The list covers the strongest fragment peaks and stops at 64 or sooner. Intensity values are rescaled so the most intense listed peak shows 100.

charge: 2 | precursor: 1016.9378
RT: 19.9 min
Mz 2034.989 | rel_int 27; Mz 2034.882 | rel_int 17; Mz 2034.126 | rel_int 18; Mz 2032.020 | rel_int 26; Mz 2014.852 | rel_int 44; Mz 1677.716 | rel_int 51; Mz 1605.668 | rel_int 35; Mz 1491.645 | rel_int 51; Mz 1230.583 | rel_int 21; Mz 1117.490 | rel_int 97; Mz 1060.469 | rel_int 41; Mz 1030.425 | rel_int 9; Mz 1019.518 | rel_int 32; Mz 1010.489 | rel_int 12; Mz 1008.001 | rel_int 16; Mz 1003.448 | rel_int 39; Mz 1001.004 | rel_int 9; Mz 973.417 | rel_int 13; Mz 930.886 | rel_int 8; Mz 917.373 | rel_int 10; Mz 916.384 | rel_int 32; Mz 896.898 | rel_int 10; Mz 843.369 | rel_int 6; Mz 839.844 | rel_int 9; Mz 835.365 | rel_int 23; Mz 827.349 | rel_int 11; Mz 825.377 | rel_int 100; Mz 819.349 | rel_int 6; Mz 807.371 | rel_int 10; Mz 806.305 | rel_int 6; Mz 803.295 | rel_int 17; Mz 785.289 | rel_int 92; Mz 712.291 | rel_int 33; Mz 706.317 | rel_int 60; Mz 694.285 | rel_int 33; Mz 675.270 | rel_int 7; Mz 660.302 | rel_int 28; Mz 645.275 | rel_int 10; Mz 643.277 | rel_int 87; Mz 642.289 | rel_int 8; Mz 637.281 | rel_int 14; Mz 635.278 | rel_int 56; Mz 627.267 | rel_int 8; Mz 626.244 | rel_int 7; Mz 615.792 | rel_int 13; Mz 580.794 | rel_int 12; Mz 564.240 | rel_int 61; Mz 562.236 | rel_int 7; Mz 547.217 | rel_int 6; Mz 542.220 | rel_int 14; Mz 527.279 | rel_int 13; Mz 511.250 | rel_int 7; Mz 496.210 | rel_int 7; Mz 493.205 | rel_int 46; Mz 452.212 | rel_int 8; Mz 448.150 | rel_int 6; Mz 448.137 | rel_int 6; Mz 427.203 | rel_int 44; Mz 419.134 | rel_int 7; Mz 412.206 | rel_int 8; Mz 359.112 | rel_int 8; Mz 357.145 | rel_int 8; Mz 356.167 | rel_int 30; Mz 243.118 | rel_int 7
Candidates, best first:
#1 C[+39.9949]VIADTC[+57.0215]IGGPAEAAAC[+57.0215]ADK (moderate, 70%)
Ions assigned:
* 1117.490 = y12
* 785.289 = b7-H2O
* 643.277 = b6
* 564.240 = y5
* 706.317 = y7
* 635.278 = y6
* 1677.716 = y17
* 1491.645 = y15
* 493.205 = y4
* 427.203 = b4
* 1060.469 = y11
* 1003.448 = y10
* 916.384 = b8
* 356.167 = b3
* 835.365 = y8
* 1230.583 = y13
* 803.295 = b7
* 542.220 = b5
* 615.792 = y13^2+
* 973.417 = b9
* 1030.425 = b10
* 511.250 = int(PAEAAA)
* 448.150 = int(ADTC[+57.0215])
* 547.217 = y5-NH3

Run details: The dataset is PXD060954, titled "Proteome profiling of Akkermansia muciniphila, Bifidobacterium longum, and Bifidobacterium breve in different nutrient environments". Sampled organism(s): Akkermansia muciniphila ATCC BAA-835. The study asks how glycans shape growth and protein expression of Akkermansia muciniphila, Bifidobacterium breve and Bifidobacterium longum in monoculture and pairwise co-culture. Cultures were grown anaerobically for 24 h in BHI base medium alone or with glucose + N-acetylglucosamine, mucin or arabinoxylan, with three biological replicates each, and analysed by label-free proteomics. Sample conditions: strain: ATCC BAA-835; treatment: monoculture; medium: BHI base medium; material: cell pellet; time: 24 h. Enzyme: trypsin. The data come from timsTOF Pro.